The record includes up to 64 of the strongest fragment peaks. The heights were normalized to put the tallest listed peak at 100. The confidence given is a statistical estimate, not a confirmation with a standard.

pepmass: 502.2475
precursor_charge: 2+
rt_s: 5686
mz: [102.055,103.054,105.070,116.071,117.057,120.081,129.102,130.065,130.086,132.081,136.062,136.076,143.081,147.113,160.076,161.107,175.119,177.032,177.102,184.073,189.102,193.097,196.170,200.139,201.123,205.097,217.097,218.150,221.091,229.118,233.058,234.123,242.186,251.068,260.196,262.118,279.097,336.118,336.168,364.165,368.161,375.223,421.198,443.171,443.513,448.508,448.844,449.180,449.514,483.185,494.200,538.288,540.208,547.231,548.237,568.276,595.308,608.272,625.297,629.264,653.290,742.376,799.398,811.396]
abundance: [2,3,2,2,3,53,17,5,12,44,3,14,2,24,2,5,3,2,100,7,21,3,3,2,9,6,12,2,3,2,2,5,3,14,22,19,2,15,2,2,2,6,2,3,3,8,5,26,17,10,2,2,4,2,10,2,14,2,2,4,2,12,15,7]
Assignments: F immonium = 120.081 | y1-H2O = 129.102 | y1-NH3 = 130.086 | Y immonium = 136.076 | y1 = 147.113 | a1 = 177.102 | int(GY-CO) = 193.097 | int(DI-CO) = 201.123 | b1 = 205.097 | int(GY) = 221.091 | int(DI) = 229.118 | a2 = 234.123 | y2-H2O = 242.186 | y2 = 260.196 | b2 = 262.118 | int(YD) = 279.097 | int(GYD) = 336.118 | int(FGY) = 368.161 | y3 = 375.223 | int(FGYD) = 483.185 | y4 = 538.288 | y5 = 595.308 | y6 = 742.376 | y7 = 799.398
Candidate sequences:
1) [Carbamidomethyl]-FGFGYDIK | 85%
Mods: carbamidomethylation on the N-terminus | Elemental formula: C49H66N10O13 | Theoretical neutral mass: 1002.4811 Da | Explained intensity: 60% | Bond coverage: 7 of 7 | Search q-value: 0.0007 | Species: Chlorella vulgaris | Observed mass: 1002.480 Da

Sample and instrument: The sample is from Chlorella vulgaris. Sample conditions: material: whole cells; treatment: spark discharge; extract: pellet; time: directly processed. Digested with trypsin. Instrument: Q Exactive, HCD.